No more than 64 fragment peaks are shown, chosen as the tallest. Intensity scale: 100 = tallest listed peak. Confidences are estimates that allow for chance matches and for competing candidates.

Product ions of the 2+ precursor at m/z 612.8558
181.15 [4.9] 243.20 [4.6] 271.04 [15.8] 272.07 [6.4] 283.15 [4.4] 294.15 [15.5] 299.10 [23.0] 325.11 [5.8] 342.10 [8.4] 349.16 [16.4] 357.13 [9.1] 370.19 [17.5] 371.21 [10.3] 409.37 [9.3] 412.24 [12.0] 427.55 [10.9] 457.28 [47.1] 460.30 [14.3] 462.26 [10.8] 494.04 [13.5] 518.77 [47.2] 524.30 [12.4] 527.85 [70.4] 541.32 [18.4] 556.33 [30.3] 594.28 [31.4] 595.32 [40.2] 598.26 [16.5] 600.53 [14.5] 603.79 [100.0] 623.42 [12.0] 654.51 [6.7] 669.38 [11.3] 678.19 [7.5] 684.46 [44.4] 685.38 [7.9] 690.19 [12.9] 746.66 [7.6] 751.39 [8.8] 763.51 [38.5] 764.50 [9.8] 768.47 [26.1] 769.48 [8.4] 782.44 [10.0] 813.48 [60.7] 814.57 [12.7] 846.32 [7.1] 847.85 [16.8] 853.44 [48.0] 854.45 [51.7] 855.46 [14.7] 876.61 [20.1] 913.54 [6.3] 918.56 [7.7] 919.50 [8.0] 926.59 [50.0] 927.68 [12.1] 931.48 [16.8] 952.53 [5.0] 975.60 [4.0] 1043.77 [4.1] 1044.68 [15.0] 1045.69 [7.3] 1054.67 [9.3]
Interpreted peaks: 181.15 -> y1; 294.15 -> y2; 457.28 -> y3; 556.33 -> y4; 684.46 -> y5; 813.48 -> y6; 926.59 -> y7; 1054.67 -> y8; 527.85 -> y8²⁺; 299.10 -> b3; 412.24 -> b4; 541.32 -> b5; 669.38 -> b6; 768.47 -> b7; 931.48 -> b8; 1044.68 -> b9; 524.30 -> b5-NH3; 751.39 -> b7-NH3; 913.54 -> b8-H2O; 603.79 -> precursor-H2O²⁺; 685.38 -> y5 M+1; 769.48 -> b7 M+1; 814.57 -> y6 M+1; 927.68 -> y7 M+1; 1045.69 -> b9 M+1
Likeliest peptide: VAQLEQVYIR[Label:13C(6)]
P(correct): 0.99
Not ruled out: none
PTMs: a heavy SILAC label on R10 | Formula: C49[13C]6H91N15O16 | Precursor error: +0.1 ppm | Share of listed intensity explained: 51% | Bonds covered: 8 of 9 | From protein: Small nuclear ribonucleoprotein Sm D3 (SNRPD3, P62318) | Taxon: Homo sapiens | Neutral mass: 1223.697 Da | Order taken from the database: V1-A2

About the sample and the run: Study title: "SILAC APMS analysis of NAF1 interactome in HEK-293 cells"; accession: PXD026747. The biological material was derived from Homo sapiens. The sample: strain: Flp-In T-REx 293; material: cells; time: 3 h induction. The digest was prepared with trypsin. The experiment used LTQ Orbitrap Elite as its mass spectrometer. The fragment scans are low resolution (about ±0.5 m/z).